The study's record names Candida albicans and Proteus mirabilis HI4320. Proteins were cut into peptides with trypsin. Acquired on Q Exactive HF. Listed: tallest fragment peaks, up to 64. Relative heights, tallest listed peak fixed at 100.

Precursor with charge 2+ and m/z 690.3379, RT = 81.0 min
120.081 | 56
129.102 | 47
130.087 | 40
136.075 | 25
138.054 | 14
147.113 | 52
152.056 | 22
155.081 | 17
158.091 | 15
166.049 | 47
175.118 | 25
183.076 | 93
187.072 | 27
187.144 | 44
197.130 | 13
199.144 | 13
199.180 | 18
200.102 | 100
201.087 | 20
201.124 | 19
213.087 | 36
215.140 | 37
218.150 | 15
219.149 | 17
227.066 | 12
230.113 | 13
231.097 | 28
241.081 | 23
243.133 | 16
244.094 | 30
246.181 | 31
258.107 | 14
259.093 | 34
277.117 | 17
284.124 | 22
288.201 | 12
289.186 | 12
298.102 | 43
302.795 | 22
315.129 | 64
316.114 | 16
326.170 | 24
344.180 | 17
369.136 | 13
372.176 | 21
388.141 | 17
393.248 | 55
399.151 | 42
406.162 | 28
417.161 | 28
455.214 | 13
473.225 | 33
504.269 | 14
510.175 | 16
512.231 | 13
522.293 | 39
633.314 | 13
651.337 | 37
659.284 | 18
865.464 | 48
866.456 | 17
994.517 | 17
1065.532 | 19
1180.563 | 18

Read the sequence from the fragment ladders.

For the precursor at m/z 690.3379 in charge state 2+, the neutral mass is 1378.661 Da.

y ladder from the C-terminus, baseline water + proton = 19.018:
y1 147.113: +128.095 = K
y2 246.181: +99.068 = V
y3 393.248: +147.067 = F
y4 522.293: +129.045 = E
y5 651.337: +129.044 = E
y7 865.464: +214.127 = a mass that would fit L/I + T
y8 994.517: +129.053 = E
y10 1180.563: +186.046 = a mass that would fit A + D, or E + G
Difference between MH+ and the last y ion: 199.11 = a mass that would fit A + Q

b ions, from the N-terminus, starting at a proton (1.007):
b2 200.102: +199.095 = a mass that would fit A + Q
b3 315.129: +115.027 = D

Between the cleavages of b 315.129 and y 994.517, by the precursor mass: 71.03 = A

Result: <199.095>DAE<214.127>EEFVK, incomplete where a mass is shown.

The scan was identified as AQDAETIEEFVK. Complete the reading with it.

AQ weighs 199.096, for the gap of 199.095.
TI weighs 214.132, for the gap of 214.127.
Its calculated mass is 1378.662 Da, and the precursor gives 1378.661.

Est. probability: 0.99
What each peak is:
  147.11 y1
  246.18 y2
  393.25 y3
  522.29 y4
  651.34 y5
  865.46 y7
  994.52 y8
  1065.53 y9
  1180.56 y10
  200.10 b2
  315.13 b3
  129.10 y1-H2O
  130.09 y1-NH3
  633.31 y5-H2O
  183.08 b2-NH3
  298.10 b3-NH3
  369.14 b4-NH3
  187.07 int(DA)
  187.14 int(TI-CO)
  201.09 int(AE)
  213.09 int(ET-H2O)
  215.14 int(TI)
  231.10 int(ET)
  241.08 int(EE-H2O)
  243.13 int(IE)
  244.09 int(QD)
  259.09 int(EE)
  277.12 int(EF)
  316.11 int(DAE)
  326.17 int(ETI-H2O)
  344.18 int(ETI)
  372.18 int(IEE)
  406.16 int(EEF)
  417.16 int(DAET)
  473.23 int(ETIE)
  120.08 immonium F